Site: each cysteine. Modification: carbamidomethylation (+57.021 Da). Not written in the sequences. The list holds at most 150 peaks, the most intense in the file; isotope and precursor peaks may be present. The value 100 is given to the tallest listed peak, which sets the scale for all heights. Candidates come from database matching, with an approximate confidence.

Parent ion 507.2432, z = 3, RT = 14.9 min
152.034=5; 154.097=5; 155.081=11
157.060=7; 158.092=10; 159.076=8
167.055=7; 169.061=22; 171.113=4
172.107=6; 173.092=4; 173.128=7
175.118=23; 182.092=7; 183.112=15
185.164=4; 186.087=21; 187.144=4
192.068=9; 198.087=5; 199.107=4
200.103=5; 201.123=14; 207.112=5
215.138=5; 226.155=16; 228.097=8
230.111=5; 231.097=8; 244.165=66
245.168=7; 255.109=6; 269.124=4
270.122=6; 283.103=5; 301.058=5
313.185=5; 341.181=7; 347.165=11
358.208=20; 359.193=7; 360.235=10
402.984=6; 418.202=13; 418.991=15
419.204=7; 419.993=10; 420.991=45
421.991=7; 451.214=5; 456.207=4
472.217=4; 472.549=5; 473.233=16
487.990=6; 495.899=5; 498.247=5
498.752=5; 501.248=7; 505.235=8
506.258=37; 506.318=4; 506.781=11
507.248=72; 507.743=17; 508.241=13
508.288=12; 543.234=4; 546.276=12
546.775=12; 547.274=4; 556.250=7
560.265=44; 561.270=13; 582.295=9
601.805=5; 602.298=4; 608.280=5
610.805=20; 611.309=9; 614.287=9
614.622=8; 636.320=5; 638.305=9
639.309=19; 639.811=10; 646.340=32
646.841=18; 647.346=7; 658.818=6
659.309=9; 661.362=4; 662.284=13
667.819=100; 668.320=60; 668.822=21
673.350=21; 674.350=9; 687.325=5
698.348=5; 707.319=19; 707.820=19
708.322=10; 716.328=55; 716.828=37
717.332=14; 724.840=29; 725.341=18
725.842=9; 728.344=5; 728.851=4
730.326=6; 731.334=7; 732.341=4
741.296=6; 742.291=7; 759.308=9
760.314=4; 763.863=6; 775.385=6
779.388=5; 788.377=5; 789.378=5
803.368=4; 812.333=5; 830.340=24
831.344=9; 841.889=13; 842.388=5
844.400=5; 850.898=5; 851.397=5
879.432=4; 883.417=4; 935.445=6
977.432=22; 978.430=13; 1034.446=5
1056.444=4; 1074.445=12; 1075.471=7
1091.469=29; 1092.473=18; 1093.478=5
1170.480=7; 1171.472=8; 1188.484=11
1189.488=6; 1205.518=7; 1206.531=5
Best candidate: ANGGERFDLSDNPK
Posterior probability: 0.99
Precursor error: +1.0 ppm | Intensity explained: 44% | Bond coverage: 11 of 13 | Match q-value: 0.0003 | Precursor neutral mass: 1518.708 Da
Fragment annotation: 158.092 (a2), 169.061 (b2-17), 173.128 (int. LS-28), 183.112 (int. LS-18), 186.087 (b2), 201.123 (int. LS), 226.155 (y2-18), 244.165 (y2), 245.168 (y2+i), 283.103 (b4-17), 341.181 (y3-17), 358.208 (y3), 419.204 (int. RFD), 456.207 (y4-17), 472.217 (b9-17^2), 473.233 (y4), 543.234 (y5-17), 546.276 (y9^2), 546.775 (y9^2+i), 547.274 (y9^2+2i), 560.265 (y5), 561.270 (y5+i), 639.309 (y11^2), 639.811 (y11^2+i), 658.818 (y12-18^2), 659.309 (y12-17^2), 667.819 (y12^2), 668.320 (y12^2+i), 668.822 (y12^2+2i), 673.350 (y6), 674.350 (y6+i), 716.328 (y13-17^2), 716.828 (y13-17^2+i), 717.332 (y13-17^2+2i), 724.840 (y13^2), 725.341 (y13^2+i), 725.842 (y13^2+2i), 788.377 (y7), 789.378 (y7+i), 830.340 (b8-17), 831.344 (b8-17+i), 935.445 (y8)

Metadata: Organism of origin: Nicotiana benthamiana. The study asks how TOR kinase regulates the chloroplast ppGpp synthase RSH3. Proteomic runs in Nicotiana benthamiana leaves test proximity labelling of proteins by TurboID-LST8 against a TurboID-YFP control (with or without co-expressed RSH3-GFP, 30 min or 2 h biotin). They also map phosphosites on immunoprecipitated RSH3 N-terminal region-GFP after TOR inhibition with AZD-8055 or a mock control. Digest: trypsin. The spectra come from Q Exactive, and fragmentation was by HCD.